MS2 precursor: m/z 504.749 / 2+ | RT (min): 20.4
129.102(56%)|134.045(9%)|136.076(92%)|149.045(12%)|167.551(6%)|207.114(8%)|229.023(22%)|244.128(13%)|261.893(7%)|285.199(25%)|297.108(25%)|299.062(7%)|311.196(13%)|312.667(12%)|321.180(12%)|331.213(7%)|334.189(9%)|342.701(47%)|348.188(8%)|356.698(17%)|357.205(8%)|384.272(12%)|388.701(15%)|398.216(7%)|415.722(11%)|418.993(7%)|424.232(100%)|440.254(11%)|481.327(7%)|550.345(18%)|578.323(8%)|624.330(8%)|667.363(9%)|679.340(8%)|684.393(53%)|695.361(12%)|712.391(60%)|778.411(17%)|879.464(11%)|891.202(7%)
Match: KRVPC[Carbamidomethyl]AYD [confident]
PTMs: carbamidomethylation on C5; Elemental formula: C43H69N13O13S; Calculated monoisotopic mass: 1007.4859 Da; Intensity explained: 44%; Bonds covered: 6 of 7; Protein: Crk-like protein (CRKL, P46109); Residues: 245-252; Species: Homo sapiens; Precursor neutral mass: 1007.483 Da
Matched peaks: 134.05 -> y1, 297.11 -> y2, 285.20 -> b2, 384.27 -> b3, 481.33 -> b4, 321.18 -> b5++, 712.39 -> b6, 356.70 -> b6++, 624.33 -> b5-NH3, 312.67 -> b5-NH3++, 695.36 -> b6-NH3, 348.19 -> b6-NH3++, 684.39 -> a6, 136.08 -> immonium Y

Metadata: Source organism: Homo sapiens. Sample conditions: material: frontal cortex; clinical group: Alzheimer's disease. Proteolytic enzyme: Lys-N. Precursors were fragmented using HCD; instrument: Orbitrap Eclipse.